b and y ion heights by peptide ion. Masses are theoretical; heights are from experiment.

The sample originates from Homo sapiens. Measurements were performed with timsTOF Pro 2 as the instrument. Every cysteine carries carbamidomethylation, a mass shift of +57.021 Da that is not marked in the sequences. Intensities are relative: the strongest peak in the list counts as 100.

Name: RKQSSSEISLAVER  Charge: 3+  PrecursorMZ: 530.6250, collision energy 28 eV
1) 337.683: 17 (b6++)
2) 402.204: 12 (b7++)
3) 403.230: 19 (y3)
4) 413.262: 5 (b3)
5) 458.746: 18 (b8++)
6) 458.759: 11 (y8++)
7) 474.267: 67 (y4)
8) 500.294: 8 (b4)
9) 502.262: 16 (b9++)
10) 502.275: 15 (y9++)
11) 587.326: 21 (b5)
12) 587.351: 31 (y5)
13) 674.358: 23 (b6)
14) 674.383: 100 (y6)
15) 787.467: 16 (y7)
16) 803.401: 39 (b7)
17) 916.485: 10 (b8)
18) 916.510: 9 (y8)
19) 1003.517: 10 (b9)
20) 1003.542: 15 (y9)
21) 1090.574: 7 (y10)
22) 1187.638: 8 (b11)

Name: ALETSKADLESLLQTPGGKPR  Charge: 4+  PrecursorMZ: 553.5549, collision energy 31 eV
1) 306.185: 100 (y6++)
2) 356.709: 44 (y7++)
3) 514.310: 78 (y5)
4) 611.362: 50 (y6)
5) 630.346: 27 (b6)
6) 712.410: 63 (y7)
7) 816.410: 7 (b8)
8) 840.469: 48 (y8)
9) 953.553: 38 (y9)
10) 1258.652: 55 (b12)

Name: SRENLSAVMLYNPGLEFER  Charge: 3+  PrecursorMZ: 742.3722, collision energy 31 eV
1) 379.693: 53 (b7++)
2) 424.219: 42 (y7++)
3) 429.227: 52 (b8++)
4) 451.230: 50 (y3)
5) 481.241: 21 (y8++)
6) 487.226: 17 (b4)
7) 494.748: 89 (b9++)
8) 551.290: 14 (b10++)
9) 580.273: 15 (y4)
10) 600.310: 21 (b5)
11) 619.314: 28 (y10++)
12) 684.834: 44 (y11++)
13) 687.342: 32 (b6)
14) 693.357: 24 (y5)
15) 738.369: 37 (b13++)
16) 750.378: 22 (y6)
17) 758.379: 100 (b7)
18) 766.880: 26 (b14++)
19) 847.431: 57 (y7)
20) 857.448: 69 (b8)
21) 961.474: 33 (y8)
22) 961.477: 54 (b17++)
23) 988.488: 31 (b9)
24) 1101.572: 37 (b10)
25) 1124.537: 49 (y9)
26) 1237.621: 11 (y10)
27) 1264.635: 4 (b11)
28) 1368.662: 18 (y11)
29) 1378.678: 9 (b12)

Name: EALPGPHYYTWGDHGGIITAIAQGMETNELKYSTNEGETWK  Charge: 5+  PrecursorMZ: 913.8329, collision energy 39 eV
1) 671.817: 50 (y11++)
2) 702.357: 59 (b7)
3) 728.359: 44 (y12++)
4) 749.346: 42 (y6)
5) 849.902: 33 (y14++)
6) 863.389: 26 (y7)
7) 900.426: 39 (y15++)
8) 926.426: 42 (b17++)
9) 964.437: 38 (y8)
10) 964.947: 96 (y16++)
11) 982.968: 56 (b18++)
12) 1030.468: 47 (y17++)
13) 1033.492: 7 (b19++)
14) 1051.469: 44 (y9)
15) 1058.978: 100 (y18++)
16) 1069.010: 46 (b20++)
17) 1123.008: 62 (y19++)
18) 1125.553: 85 (b21++)
19) 1158.526: 49 (y20++)
20) 1161.071: 62 (b22++)
21) 1214.532: 18 (y10)
22) 1225.100: 16 (b23++)
23) 1253.611: 47 (b24++)
24) 1342.627: 39 (y11)

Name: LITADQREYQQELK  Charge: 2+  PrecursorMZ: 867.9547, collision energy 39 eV
1) 328.223: 10 (b3)
2) 514.287: 84 (b5)
3) 517.298: 53 (y4)
4) 642.346: 68 (b6)
5) 1090.553: 72 (b9)
6) 1093.564: 56 (y8)
7) 1218.611: 49 (b10)
8) 1221.622: 100 (y9)
9) 1407.686: 45 (y11)

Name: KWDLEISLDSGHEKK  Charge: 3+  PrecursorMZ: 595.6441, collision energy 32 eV
1) 271.158: 5 (y4++)
2) 275.208: 12 (y2)
3) 315.182: 10 (b2)
4) 336.671: 6 (b5++)
5) 343.185: 11 (y6++)
6) 400.698: 14 (y7++)
7) 404.250: 8 (y3)
8) 430.208: 18 (b3)
9) 436.729: 14 (b7++)
10) 457.241: 20 (y8++)
11) 500.757: 9 (y9++)
12) 541.309: 10 (y4)
13) 543.293: 25 (b4)
14) 557.299: 8 (y10++)
15) 594.301: 9 (b10++)
16) 598.331: 19 (y5)
17) 621.820: 7 (y11++)
18) 622.812: 9 (b11++)
19) 672.335: 54 (b5)
20) 678.362: 11 (y12++)
21) 685.363: 69 (y6)
22) 691.341: 8 (b12++)
23) 735.875: 14 (y13++)
24) 755.862: 5 (b13++)
25) 785.419: 34 (b6)
26) 800.390: 100 (y7)
27) 819.910: 4 (b14++)
28) 828.915: 23 (y14++)
29) 872.451: 17 (b7)
30) 913.474: 28 (y8)
31) 985.535: 7 (b8)
32) 1000.506: 49 (y9)
33) 1100.562: 5 (b9)
34) 1113.590: 9 (y10)
35) 1242.632: 7 (y11)
36) 1244.616: 5 (b11)
37) 1355.717: 2 (y12)
38) 1470.743: 4 (y13)
39) 1510.717: 4 (b13)

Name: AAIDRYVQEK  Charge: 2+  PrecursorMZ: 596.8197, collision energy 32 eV
1) 276.155: 69 (y2)
2) 371.193: 38 (b4)
3) 404.214: 67 (y3)
4) 527.294: 56 (b5)
5) 690.357: 59 (b6)
6) 789.425: 48 (b7)
7) 822.447: 26 (y6)
8) 917.484: 100 (b8)
9) 937.474: 8 (y7)
10) 1046.526: 31 (b9)
11) 1050.558: 41 (y8)
12) 1121.595: 37 (y9)

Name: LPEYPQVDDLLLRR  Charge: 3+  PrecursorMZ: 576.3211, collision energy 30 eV
1) 335.740: 100 (y5++)
2) 444.304: 27 (y3)
3) 450.767: 82 (y7++)
4) 500.301: 91 (y8++)
5) 564.330: 67 (y9++)
6) 612.857: 94 (y10++)
7) 670.472: 48 (y5)
8) 694.388: 98 (y11++)
9) 728.361: 53 (b6)
10) 758.910: 70 (y12++)
11) 785.499: 19 (y6)
12) 807.436: 61 (y13++)
13) 999.595: 19 (y8)
14) 1127.653: 39 (y9)

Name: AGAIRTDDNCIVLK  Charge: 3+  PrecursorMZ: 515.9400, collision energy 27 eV
1) 260.197: 24 (y2)
2) 343.185: 32 (b7++)
3) 359.265: 31 (y3)
4) 469.288: 38 (b5)
5) 472.349: 31 (y4)
6) 632.380: 16 (y5)
7) 673.858: 100 (y11++)
8) 685.363: 24 (b7)
9) 709.377: 72 (y12++)
10) 737.888: 60 (y13++)
11) 746.423: 21 (y6)
12) 800.390: 36 (b8)
13) 861.450: 26 (y7)
14) 914.433: 31 (b9)